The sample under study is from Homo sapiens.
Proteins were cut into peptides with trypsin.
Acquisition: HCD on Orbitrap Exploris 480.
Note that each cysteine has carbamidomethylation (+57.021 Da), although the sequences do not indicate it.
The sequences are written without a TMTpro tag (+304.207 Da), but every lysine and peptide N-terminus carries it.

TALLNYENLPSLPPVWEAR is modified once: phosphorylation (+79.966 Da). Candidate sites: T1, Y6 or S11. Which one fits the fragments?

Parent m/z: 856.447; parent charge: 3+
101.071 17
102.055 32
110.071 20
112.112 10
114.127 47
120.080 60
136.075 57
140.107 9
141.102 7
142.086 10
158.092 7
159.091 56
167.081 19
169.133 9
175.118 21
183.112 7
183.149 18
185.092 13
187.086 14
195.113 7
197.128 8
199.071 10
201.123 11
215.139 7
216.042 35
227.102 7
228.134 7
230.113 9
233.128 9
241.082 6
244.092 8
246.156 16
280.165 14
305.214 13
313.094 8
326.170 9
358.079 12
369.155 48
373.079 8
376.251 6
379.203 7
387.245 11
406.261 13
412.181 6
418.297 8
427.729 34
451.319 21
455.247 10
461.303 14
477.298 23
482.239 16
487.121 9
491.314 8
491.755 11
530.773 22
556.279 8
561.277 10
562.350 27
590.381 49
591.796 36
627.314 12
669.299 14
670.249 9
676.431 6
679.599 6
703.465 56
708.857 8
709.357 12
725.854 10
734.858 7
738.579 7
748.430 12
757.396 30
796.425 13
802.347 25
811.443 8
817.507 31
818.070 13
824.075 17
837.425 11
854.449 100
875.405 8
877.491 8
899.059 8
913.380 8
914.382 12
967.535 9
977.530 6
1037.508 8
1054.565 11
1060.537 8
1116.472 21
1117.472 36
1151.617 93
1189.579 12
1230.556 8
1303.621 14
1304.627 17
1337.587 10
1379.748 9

Agreement with b3+ at 590.381, b4+ at 703.465 and b5+ at 817.507 is found for Y6 but not for T1. There is a fit between y10+ at 1151.617, b7+ at 1189.579 and b8+ at 1303.621 and Y6, and none between y10+ at 1151.617, b7+ at 1189.579 and b8+ at 1303.621 and S11. The modified residue is Y6: TALLNY[+79.9663]ENLPSLPPVWEAR.

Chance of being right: 0.99
Labelled peaks: {"102.06": "Imm-E", "136.08": "Imm-Y", "158.09": "y1-NH3+", "159.09": "Imm-W", "175.12": "y1+", "216.04": "Imm-Y(ph)", "246.16": "y2+", "305.21": "intact tag", "379.20": "y6++", "406.26": "b1+", "427.73": "y7++", "477.30": "b2+", "487.12": "int. NY[+79.9663]E", "561.28": "y4+", "590.38": "b3+", "703.47": "b4+", "757.40": "y6+", "817.51": "b5+", "837.43": "y7-NH3+", "854.45": "y7+", "967.54": "y8+", "1037.51": "y17-NH3++", "1054.57": "y9+", "1060.54": "b6+", "1151.62": "y10+", "1189.58": "b7+", "1303.62": "b8+", "1304.63": "b8+ M+1"}